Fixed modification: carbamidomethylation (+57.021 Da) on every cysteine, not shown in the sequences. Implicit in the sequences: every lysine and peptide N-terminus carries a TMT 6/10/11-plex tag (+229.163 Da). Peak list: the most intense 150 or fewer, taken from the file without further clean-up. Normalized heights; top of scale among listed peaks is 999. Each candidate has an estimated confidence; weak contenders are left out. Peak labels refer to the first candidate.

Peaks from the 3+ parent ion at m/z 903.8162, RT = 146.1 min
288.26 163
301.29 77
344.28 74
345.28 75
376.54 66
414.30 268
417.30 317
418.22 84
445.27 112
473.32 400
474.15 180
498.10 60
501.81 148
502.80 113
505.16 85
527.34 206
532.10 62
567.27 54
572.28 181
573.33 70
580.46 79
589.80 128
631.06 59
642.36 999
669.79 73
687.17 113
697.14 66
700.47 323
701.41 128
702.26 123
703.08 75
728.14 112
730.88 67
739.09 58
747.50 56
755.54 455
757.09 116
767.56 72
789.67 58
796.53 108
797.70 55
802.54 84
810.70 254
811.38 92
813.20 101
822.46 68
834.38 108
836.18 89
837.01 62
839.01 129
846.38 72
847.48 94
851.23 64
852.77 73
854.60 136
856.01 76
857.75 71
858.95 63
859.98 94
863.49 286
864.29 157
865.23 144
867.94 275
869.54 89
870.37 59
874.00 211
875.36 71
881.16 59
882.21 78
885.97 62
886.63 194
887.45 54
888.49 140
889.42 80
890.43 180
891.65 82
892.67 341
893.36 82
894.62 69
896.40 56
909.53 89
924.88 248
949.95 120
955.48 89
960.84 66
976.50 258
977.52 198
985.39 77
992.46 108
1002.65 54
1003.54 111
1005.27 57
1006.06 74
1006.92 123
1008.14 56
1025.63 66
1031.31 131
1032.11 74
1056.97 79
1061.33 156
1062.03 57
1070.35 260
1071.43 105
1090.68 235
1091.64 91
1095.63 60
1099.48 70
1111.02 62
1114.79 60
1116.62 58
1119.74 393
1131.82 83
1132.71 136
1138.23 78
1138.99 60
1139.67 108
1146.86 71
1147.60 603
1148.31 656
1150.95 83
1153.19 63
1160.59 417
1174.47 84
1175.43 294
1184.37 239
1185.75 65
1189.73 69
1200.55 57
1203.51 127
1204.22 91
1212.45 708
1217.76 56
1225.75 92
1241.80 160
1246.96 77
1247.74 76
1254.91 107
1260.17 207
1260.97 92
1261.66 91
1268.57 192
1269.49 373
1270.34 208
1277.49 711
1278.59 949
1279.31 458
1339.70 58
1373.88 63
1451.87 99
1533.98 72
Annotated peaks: 288.26 [y2]; 344.28 [b1]; 417.30 [y3]; 418.22 [y3 iso1]; 445.27 [a2 or y5^2]; 473.32 [b2]; 501.81 [y6^2]; 572.28 [b3]; 573.33 [b3 iso1]; 687.17 [y9^2]; 700.47 [b4]; 701.41 [b4 iso1]; 810.70 [y11^2]; 854.60 [b12^2]; 863.49 [b5]; 976.50 [b6]; 977.52 [b6 iso1]; 1002.65 [y6]; 1090.68 [b7]; 1091.64 [b7 iso1]; 1131.82 [y7]; 1147.60 [b15^2]; 1160.59 [b8-NH3]; 1241.80 [y8-H2O]
Best candidate: NEVQYINSCIQEIKDELR
Est. probability: 99%
PTMs: only the fixed ones
Formula: C111[13C]8H195N29[15N]2O38S
Calculated monoisotopic mass: 2708.4209 Da
Share of listed intensity explained: 22%
Species: Paratrimastix pyriformis

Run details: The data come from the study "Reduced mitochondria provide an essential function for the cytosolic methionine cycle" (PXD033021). Sample origin: Paratrimastix pyriformis. Proteins were cut into peptides with trypsin. Fragmentation by CID; spectra measured on Orbitrap Fusion. Low-resolution MS/MS; allow 0.5 m/z on fragment masses.